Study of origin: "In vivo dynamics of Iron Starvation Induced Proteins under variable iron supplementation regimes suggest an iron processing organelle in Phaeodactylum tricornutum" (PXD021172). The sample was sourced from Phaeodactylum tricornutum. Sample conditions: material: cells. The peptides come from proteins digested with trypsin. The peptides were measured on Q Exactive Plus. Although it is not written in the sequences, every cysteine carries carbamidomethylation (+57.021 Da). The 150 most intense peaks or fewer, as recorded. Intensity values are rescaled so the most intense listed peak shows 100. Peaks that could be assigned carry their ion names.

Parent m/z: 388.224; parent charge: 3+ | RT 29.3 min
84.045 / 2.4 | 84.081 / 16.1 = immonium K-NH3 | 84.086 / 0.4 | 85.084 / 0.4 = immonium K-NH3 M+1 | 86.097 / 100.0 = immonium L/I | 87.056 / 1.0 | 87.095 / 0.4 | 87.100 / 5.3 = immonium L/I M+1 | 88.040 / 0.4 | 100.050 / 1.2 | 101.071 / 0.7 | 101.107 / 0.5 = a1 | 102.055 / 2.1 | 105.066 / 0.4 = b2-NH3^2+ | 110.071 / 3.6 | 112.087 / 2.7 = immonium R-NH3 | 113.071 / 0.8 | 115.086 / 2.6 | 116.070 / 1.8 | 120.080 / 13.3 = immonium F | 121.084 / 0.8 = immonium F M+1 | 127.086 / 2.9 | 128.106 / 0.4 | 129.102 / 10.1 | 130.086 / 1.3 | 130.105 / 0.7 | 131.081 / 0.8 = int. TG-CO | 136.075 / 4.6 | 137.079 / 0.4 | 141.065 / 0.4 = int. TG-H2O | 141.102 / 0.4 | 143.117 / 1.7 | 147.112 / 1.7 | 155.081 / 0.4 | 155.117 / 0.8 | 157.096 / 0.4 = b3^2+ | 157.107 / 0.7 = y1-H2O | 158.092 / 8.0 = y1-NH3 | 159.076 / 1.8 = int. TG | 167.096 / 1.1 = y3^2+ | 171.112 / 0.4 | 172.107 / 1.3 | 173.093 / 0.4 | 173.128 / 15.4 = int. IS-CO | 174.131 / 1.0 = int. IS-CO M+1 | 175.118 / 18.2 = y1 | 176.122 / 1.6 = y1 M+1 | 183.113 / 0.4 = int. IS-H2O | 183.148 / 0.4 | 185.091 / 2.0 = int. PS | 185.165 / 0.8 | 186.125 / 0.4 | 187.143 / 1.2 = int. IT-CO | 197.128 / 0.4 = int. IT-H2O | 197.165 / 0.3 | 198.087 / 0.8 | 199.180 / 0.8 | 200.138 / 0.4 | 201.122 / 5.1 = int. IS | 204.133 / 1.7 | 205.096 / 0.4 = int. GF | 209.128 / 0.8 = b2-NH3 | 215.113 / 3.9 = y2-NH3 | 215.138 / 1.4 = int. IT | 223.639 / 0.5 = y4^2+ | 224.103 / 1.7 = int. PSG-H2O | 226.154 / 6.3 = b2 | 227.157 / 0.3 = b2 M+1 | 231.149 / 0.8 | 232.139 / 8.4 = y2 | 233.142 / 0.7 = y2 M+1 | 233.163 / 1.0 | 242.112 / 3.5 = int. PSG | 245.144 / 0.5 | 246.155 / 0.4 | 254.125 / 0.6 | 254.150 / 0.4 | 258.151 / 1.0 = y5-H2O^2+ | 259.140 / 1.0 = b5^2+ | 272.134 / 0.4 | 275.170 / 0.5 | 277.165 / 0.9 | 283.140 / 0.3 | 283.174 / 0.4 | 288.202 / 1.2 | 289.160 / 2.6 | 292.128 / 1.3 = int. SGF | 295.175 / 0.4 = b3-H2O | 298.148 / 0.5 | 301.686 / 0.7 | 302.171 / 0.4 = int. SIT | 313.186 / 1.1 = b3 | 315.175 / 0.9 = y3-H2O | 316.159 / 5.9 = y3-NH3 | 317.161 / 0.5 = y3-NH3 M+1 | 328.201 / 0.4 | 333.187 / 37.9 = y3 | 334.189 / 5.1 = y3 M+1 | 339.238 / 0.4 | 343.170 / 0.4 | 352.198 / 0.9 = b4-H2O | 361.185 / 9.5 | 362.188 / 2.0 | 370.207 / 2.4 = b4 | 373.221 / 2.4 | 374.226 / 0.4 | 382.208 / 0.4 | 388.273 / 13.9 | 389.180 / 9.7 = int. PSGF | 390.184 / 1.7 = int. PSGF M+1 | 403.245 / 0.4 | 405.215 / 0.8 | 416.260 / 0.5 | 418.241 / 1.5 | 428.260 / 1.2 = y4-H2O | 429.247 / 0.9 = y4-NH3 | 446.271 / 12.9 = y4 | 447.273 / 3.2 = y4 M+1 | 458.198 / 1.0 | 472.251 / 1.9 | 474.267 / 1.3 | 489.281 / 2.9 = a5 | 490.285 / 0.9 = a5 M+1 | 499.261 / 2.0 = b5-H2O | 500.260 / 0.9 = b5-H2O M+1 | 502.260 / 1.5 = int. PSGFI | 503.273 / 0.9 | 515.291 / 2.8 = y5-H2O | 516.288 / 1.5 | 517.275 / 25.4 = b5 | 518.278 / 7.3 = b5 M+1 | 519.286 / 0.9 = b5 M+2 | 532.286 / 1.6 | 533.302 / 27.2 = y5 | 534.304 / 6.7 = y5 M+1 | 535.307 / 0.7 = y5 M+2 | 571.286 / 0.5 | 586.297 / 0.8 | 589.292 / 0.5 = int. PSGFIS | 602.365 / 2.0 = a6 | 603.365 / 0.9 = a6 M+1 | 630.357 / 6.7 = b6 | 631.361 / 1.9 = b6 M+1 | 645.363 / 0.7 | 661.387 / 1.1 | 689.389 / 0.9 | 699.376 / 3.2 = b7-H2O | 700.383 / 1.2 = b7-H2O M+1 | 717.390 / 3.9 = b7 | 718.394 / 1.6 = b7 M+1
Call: KPSGFISITGR
How sure: 99%
Molecular formula: C52H87N15O15
Calculated mass: 1161.6506 Da
Matched intensity: 80%
Cleavages seen: 9 of 10
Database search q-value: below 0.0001
Source protein: Long-chain acyl-CoA synthetase 4 (U5TS58)
Location: 501-511
Taxon: Phaeodactylum tricornutum
Observed mass: 1161.650 Da
Stretches of unproven order: K1-P2